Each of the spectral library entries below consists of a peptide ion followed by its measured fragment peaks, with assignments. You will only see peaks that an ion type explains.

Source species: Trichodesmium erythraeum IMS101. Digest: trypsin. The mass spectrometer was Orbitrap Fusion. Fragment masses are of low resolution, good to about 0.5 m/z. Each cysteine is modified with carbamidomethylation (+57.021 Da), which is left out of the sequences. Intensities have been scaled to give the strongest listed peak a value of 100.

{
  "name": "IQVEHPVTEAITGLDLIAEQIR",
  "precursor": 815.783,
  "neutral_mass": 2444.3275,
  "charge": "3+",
  "ions": [[175.11,22,"y1"],[242.12,17,"b2"],[288.16,8,"y2"],[341.22,6,"b3"],[399.16,8,"y3-NH3"],[416.21,23,"y3"],[417.26,6,"y3 isotope"],[470.18,6,"b4"],[517.25,13,"b9++"],[545.26,39,"y4"],[546.24,17,"y4 isotope"],[553.18,18,"b10++"],[579.27,10,"a5"],[607.27,27,"b5"],[608.24,11,"b5 isotope"],[616.28,100,"y5"],[617.26,46,"y5 isotope"],[712.33,6,"y6-NH3"],[729.35,81,"y6"],[730.37,41,"y6 isotope"],[803.33,16,"b7"],[804.33,8,"b7 isotope"],[842.45,55,"y7"],[843.40,28,"y7 isotope"],[904.36,6,"b8"],[957.44,63,"y8"],[958.42,40,"y8 isotope"],[1033.42,22,"b9"],[1034.43,15,"b9 isotope"],[1070.55,13,"y9"],[1076.44,6,"a10"],[1104.48,79,"b10"],[1105.44,58,"b10 isotope"],[1127.56,40,"y10"],[1128.56,35,"y10 isotope"],[1217.52,27,"b11"],[1228.56,31,"y11"],[1229.57,30,"y11 isotope"],[1375.66,7,"b13"],[1376.56,7,"b13 isotope"]]
}
Conf.: almost certain

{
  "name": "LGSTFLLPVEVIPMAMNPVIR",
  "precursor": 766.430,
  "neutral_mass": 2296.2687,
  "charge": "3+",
  "ions": [[153.03,5,"b2-H2O"],[175.05,7,"y1"],[467.19,4,"y4-NH3"],[484.24,9,"y4"],[515.13,9,"y9++"],[591.24,5,"a6"],[598.19,5,"y5"],[601.21,7,"b6-H2O"],[619.27,8,"b6"],[620.15,4,"b6 isotope"],[714.35,6,"b7-H2O"],[729.25,13,"y6"],[730.32,4,"y6 isotope"],[732.34,12,"b7"],[800.34,31,"y7"],[801.35,15,"y7 isotope"],[931.37,16,"y8"],[932.42,8,"y8 isotope"],[1028.40,100,"y9"],[1057.44,5,"b10"],[1141.44,3,"y10"]]
}
Conf.: almost certain

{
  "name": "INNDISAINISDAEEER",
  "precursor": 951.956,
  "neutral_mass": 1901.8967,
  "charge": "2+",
  "ions": [[228.09,18,"b2"],[304.13,17,"y2"],[429.05,28,"a4"],[439.97,15,"b4-NH3"],[457.10,29,"b4"],[633.13,55,"y5"],[634.22,20,"y5 isotope"],[748.17,19,"y6"],[835.26,55,"y7"],[948.44,18,"y8"],[1045.36,20,"y9-NH3"],[1062.43,45,"y9"],[1175.43,44,"y10"],[1246.39,33,"y11"],[1315.45,19,"y12-H2O"],[1333.49,100,"y12"],[1429.56,14,"y13-NH3"],[1446.61,22,"y13"]]
}
Conf.: almost certain

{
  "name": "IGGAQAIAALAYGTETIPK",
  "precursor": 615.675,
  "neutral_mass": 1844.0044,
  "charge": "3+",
  "ions": [[129.04,15,"y1-H2O"],[136.00,80,"immonium Y"],[147.09,18,"y1"],[200.05,20,"a3"],[244.11,100,"y2"],[357.14,21,"y3"],[427.18,18,"b5"],[441.17,17,"y4-NH3"],[458.15,17,"y4"],[481.21,19,"y9-H2O++ or b6-NH3"],[498.16,39,"b6"],[569.21,45,"y5-H2O"],[570.27,13,"y5-H2O isotope"],[583.22,15,"a7"],[587.22,22,"y5"],[594.24,13,"b7-NH3"],[611.24,31,"b7"],[665.30,17,"b8-NH3 or y13-H2O++"],[682.31,50,"b8"],[688.24,21,"y6"],[727.27,16,"y7-H2O"],[735.26,13,"b9-H2O"],[745.28,82,"y7"],[746.33,26,"y7 isotope"],[753.32,96,"b9"],[754.29,37,"b9 isotope"],[866.35,21,"b10 or y18++"],[908.41,53,"y8"],[909.37,23,"y8 isotope"],[979.41,30,"y9"],[1217.56,12,"y12-NH3"]]
}
Conf.: almost certain

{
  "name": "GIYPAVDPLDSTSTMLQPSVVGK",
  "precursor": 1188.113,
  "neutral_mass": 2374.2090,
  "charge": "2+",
  "ions": [[136.03,25,"immonium Y"],[186.04,5,"y2-H2O"],[204.11,16,"y2"],[303.12,19,"y3"],[334.13,8,"b3"],[402.19,6,"y4"],[403.17,11,"a4"],[413.12,6,"b4-H2O"],[431.12,12,"b4"],[474.13,7,"a5"],[489.28,6,"y5"],[502.19,6,"b5"],[568.21,6,"y6-H2O"],[573.22,10,"a6"],[586.28,100,"y6"],[587.22,32,"y6 isotope"],[601.20,10,"b6"],[696.34,11,"y7-H2O"],[697.30,26,"y7-NH3"],[714.31,10,"y7"],[716.23,5,"b7"],[827.42,12,"y8"],[828.40,7,"y8 isotope"],[958.41,7,"y9"],[1146.47,8,"y11"],[1147.52,6,"y11 isotope"],[1334.57,8,"y13"],[1335.60,7,"y13 isotope"],[1659.69,12,"y16"],[1660.75,10,"y16 isotope"],[1661.75,7,"b16"]]
}
Conf.: almost certain